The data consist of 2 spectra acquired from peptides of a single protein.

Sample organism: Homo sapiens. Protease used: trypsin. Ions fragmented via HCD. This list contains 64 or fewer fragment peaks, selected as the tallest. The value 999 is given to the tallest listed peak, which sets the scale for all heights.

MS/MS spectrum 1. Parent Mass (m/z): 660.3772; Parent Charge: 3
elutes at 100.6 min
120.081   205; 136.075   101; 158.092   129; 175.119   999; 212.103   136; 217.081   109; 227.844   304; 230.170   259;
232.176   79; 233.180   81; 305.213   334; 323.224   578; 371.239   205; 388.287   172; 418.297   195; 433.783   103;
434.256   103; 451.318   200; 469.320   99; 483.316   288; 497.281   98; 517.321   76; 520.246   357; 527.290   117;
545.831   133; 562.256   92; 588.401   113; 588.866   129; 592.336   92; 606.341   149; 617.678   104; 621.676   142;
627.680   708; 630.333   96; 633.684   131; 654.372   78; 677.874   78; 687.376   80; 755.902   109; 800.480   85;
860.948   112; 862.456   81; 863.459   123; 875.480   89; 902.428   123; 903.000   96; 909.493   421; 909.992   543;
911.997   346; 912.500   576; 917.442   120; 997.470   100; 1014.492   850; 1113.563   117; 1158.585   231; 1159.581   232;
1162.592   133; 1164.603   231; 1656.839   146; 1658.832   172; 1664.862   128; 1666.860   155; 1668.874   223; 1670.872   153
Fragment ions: y1 (175.119), y5 (562.256), y9 (917.442), y10 (1014.492), y11 (1113.563), b1 (434.256), b2^2+ (433.783), b3^2+ (483.316), b6^2+ (588.866), b12^2+ (903.000), y1-17 (158.092), y10-17 (997.470), precursor-18^3+ (654.372), internal PGG (212.103), cleaved tag (305.213)
Plausible peptides:
1. (+304.21)-EK(+304.21)VPGGLQGSQDR | 99%

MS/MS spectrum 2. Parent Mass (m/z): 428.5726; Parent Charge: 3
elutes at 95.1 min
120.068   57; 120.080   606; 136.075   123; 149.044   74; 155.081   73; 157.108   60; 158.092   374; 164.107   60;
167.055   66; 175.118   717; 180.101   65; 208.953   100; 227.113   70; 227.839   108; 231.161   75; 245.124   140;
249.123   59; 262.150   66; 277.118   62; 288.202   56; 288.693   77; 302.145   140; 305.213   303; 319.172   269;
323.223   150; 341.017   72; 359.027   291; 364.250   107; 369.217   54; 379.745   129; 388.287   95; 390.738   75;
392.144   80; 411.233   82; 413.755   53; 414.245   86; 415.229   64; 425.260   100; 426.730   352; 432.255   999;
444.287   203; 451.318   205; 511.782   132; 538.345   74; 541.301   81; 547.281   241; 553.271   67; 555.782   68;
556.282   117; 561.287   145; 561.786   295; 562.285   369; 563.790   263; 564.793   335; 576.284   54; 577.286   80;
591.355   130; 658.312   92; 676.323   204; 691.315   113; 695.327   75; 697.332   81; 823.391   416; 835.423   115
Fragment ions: y1 (175.118), y2 (262.150), y3 (319.172), y4 (432.255), y5 (547.281), y6 (676.323), y7 (823.391), b1^2+ (231.161), b3^2+ (369.217), b4^2+ (426.730), b6^2+ (511.782), y1-18 (157.108), y1-17 (158.092), y2-17 (245.124), y3-17 (302.145), y4-18 (414.245), y4-17 (415.229), y6-18 (658.312), b2-17 (591.355), b4-17 (835.423), internal FE-28 (249.123), internal FE (277.118), internal FED (392.144), imm(F) (120.080), cleaved tag (305.213)
Plausible peptides:
1. (+304.21)-RFEDLGSR | 99%

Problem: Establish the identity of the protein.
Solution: YLP motif-containing protein 1 (YLPM1, P49750).